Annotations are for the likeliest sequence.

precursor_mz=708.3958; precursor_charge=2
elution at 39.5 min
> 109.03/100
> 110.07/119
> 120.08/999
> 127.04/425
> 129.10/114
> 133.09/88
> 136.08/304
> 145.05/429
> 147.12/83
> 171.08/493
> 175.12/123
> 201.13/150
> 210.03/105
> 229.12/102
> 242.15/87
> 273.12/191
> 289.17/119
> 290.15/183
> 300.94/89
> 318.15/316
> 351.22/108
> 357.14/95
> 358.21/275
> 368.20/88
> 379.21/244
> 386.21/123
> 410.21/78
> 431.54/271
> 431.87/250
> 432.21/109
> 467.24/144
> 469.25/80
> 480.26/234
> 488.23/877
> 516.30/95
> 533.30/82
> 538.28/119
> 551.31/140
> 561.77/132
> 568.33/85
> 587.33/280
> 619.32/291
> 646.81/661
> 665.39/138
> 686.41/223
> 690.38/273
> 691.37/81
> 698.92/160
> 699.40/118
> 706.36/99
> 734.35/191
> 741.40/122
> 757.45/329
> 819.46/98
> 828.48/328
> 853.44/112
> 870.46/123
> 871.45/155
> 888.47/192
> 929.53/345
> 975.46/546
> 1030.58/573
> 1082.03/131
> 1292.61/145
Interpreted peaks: 175.12 y1 +R | 516.30 y4 +QNV | 587.33 y5 +A | 686.41 y6 +V | 757.45 y7 +A | 828.48 y8 +A | 929.53 y9 +T | 1030.58 y10 +T | 273.12 b4 | 386.21 b5 +L | 368.20 b5-H2O | 469.25 b6-H2O | 358.21 a5
Assignment: SGAGLTTAAVAQNVR
Probability correct: 99%
Formula: C58H102N20O21
Theoretical neutral mass: 1414.7528 Da
Matched intensity: 22%
Bond coverage: 9 of 14
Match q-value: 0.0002
From protein: ADP-dependent (S)-NAD(P)H-hydrate dehydratase (nnrD, A0A1D2K4H4)
Protein positions: 51-65
Species: Brochothrix thermosphacta
Observed mass: 1414.777 Da
Stretches of unproven order: S1-G4, Q12-V14

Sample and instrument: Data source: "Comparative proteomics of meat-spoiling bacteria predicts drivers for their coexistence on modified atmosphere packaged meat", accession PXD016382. Conditions of this sample: material: bacterial cells; medium: meat simulation medium; time: exponential growth phase. Digestion protease: trypsin. Fragment spectra were generated by HCD and measured on Q Exactive HF-X.